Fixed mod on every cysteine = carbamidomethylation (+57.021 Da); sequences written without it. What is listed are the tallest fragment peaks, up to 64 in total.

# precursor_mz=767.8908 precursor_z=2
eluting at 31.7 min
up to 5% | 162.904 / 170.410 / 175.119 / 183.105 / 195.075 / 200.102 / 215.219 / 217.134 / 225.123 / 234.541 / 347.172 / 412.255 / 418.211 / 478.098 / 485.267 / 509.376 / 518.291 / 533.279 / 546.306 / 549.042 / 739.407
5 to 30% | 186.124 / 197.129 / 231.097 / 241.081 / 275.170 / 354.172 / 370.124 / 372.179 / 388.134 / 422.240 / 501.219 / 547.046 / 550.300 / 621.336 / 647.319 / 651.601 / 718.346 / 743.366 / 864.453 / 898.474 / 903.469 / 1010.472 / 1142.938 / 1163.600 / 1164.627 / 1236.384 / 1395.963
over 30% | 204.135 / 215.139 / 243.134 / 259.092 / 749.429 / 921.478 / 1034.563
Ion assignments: 186.12: y2-H2O; 200.10: int(AQ); 204.14: y2; 215.14: a2; 225.12: b2-H2O; 231.10: int(EE-CO); 241.08: int(EE-H2O); 243.13: b2; 259.09: int(EE); 275.17: y3; 347.17: int(AQF); 370.12: int(EEE-H2O); 372.18: b3; 388.13: int(EEE); 418.21: int(AQFA); 422.24: y4; 501.22: b4; 550.30: y5; 621.34: y6; 749.43: y7; 864.45: y8; 903.47: y9-H2O; 921.48: y9; 1034.56: y10; 1163.60: y11
Best match: IEEELGDKAQFAGK, probability 99%
Monoisotopic mass: 1533.7675 Da; Mass error: -0.3 ppm; Bonds covered: 11 of 13; Observed mass: 1533.767 Da

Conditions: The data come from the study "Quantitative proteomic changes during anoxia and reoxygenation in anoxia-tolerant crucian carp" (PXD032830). The study asks how the proteome of the anoxia-tolerant crucian carp responds to anoxia and reoxygenation. Brain, heart and liver from fish kept in normoxia, five days of anoxia, or five days of anoxia plus one day of reoxygenation (six fish per group) were analysed by label-free proteomics. Tissue lysis, acetone precipitation, reduction and alkylation, trypsin digestion, ZipTip C18 cleanup; nano-LC on a 50 cm PepMap C18 column with a Q Exactive, data-dependent top-10 HCD, label-free quantification. The sample: organism: Carassius carassius. The proteins were cleaved with trypsin. Data acquired on Q Exactive.